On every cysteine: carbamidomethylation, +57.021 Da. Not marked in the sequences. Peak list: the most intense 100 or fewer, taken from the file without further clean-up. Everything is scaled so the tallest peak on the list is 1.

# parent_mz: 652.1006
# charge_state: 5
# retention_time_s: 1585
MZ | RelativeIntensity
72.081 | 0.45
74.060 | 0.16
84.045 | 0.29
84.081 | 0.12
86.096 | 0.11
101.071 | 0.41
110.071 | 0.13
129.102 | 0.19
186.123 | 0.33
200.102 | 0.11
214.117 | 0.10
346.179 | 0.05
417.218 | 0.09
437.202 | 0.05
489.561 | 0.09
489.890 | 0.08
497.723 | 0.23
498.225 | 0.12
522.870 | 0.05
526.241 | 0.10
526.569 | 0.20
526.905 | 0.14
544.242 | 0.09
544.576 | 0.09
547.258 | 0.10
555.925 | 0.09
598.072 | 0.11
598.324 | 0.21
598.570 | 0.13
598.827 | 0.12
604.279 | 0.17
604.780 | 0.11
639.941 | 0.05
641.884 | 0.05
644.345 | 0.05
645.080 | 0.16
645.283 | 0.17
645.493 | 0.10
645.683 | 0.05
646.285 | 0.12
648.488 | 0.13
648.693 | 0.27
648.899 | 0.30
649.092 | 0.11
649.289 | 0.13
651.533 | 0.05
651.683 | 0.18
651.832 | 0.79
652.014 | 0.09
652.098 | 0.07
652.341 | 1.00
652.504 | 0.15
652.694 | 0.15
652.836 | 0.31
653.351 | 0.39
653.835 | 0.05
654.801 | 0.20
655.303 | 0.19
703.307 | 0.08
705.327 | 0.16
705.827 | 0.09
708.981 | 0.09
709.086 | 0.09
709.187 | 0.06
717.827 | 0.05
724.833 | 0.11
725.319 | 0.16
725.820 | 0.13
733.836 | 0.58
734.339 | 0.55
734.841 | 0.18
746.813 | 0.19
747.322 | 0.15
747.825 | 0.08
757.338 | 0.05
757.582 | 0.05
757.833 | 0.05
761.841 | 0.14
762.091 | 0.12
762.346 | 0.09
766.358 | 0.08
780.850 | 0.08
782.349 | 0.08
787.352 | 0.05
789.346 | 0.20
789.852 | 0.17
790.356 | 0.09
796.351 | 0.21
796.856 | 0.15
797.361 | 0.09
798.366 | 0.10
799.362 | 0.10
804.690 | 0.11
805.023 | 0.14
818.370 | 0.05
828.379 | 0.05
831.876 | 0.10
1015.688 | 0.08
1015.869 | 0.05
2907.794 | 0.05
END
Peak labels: 733.836 = y14++ | 734.339 = y14++ iso1 | 72.081 = V immonium | 101.071 = Q immonium | 186.123 = a2+ | 648.899 = p-NH3^5 iso1 | 84.045 = E-H2O immonium | 648.693 = p-NH3^5 | 497.723 = y9++ | 796.351 = b15++ | 654.801 = y12++ | 789.346 = y15-NH3++ | 746.813 = b14++ | 655.303 = y12++ iso1 | 734.841 = y14++ iso2 | 789.852 = y15-NH3++ iso1 | 604.279 = y11++ | 725.319 = y14-NH3++ | 74.060 = T immonium | 705.327 = y13++ | 796.856 = b15++ iso1 | 805.023 = y23+++ iso1 | 110.071 = H immonium | 648.488 = p-H2O^5 | 725.820 = y14-NH3++ iso1 | 84.081 = K-NH3 immonium | 498.225 = y9++ iso1 | 200.102 = AQ internal | 724.833 = y14-H2O++ | 604.780 = y11++ iso1 | 804.690 = y23+++ | 214.117 = b2+ | 547.258 = y10++ | 831.876 = b16++ | 417.218 = y4+ | 705.827 = y13++ iso1 | 790.356 = y15-NH3++ iso2 | 489.561 = y14+++ | 797.361 = b15++ iso2 | 555.925 = y16+++ | 489.890 = y14+++ iso1 | 703.307 = b13++ | 766.358 = y22+++ | 652.098 = p^5 | 757.338 = b7-NH3+ | 346.179 = y3+ | 787.352 = b15-H2O++ | 828.379 = y24+++
Possible peptides:
#1 NVKEDSTADDSKDSVAQGTTNVHSSEHAGRN (almost certain, 99%)
Modified residues: none; Elemental formula: C128H206N44O56; Protein match: Proliferation marker protein Ki-67 (MKI67, P46013)

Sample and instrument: Biological source: Homo sapiens. Sample conditions: strain: U2OS; material: cells; extract: membrane fraction; method: SILAC labelling, Q Exactive. MS2 fragmentation method: HCD.